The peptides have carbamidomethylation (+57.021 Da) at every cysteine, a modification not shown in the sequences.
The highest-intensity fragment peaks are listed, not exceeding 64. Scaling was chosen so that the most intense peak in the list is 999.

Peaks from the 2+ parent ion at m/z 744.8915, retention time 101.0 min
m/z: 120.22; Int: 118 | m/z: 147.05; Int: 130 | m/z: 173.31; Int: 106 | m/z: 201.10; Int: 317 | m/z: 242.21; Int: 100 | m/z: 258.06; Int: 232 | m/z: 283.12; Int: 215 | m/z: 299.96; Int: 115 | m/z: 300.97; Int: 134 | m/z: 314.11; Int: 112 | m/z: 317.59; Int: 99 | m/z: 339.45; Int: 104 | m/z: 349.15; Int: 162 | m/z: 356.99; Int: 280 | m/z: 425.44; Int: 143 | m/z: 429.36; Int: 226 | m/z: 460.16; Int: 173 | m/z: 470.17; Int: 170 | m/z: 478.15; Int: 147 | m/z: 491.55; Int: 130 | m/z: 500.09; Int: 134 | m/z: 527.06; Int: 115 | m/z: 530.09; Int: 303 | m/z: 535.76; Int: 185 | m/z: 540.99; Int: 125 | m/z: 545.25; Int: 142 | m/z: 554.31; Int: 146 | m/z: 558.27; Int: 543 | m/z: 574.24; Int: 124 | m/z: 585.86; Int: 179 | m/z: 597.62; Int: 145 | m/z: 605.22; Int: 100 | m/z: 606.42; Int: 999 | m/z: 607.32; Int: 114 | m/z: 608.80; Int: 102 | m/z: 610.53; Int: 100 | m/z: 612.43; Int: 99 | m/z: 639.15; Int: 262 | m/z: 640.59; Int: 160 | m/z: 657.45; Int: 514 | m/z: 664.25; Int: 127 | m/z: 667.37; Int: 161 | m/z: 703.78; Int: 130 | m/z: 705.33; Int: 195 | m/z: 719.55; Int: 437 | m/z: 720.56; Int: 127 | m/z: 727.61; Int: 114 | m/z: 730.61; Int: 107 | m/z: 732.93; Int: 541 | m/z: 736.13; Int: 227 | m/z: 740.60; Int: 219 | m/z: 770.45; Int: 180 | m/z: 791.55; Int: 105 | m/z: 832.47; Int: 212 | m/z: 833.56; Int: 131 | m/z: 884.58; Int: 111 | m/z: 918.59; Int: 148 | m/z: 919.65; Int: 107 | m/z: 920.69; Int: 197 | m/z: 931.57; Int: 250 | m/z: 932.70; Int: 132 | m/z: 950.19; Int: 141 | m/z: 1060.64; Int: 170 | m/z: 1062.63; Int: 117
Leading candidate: [Carbamyl]-GSIQEVLLGAEMAK (prob. 85%)
Chemical formula: C63H109N17O22S
Calculated monoisotopic mass: 1487.7654 Da
Mass error: +2.1 ppm
Intensity explained: 43%
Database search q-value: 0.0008
Neutral mass: 1487.768 Da
Fragment ions:
147.05 y1
201.10 y2-NH3
283.12 b3-H2O
349.15 y3
429.36 b4
478.15 y4
558.27 b5
606.42 y6
607.32 y6 M+1
657.45 b6
719.55 y7
720.56 y7 M+1
736.13 prec-H2O++
770.45 b7
832.47 y8
833.56 y8 M+1
931.57 y9
932.70 y9 M+1
1060.64 y10

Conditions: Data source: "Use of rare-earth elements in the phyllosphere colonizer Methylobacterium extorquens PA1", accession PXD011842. Species: Methylorubrum extorquens PA1. The sample: strain: PA1; material: bacterial cells; setting: in planta (Arabidopsis thaliana phyllosphere). Enzyme: trypsin. How were the spectra acquired? On Orbitrap Fusion, using HCD. Fragment masses are of low resolution, good to about 0.5 m/z.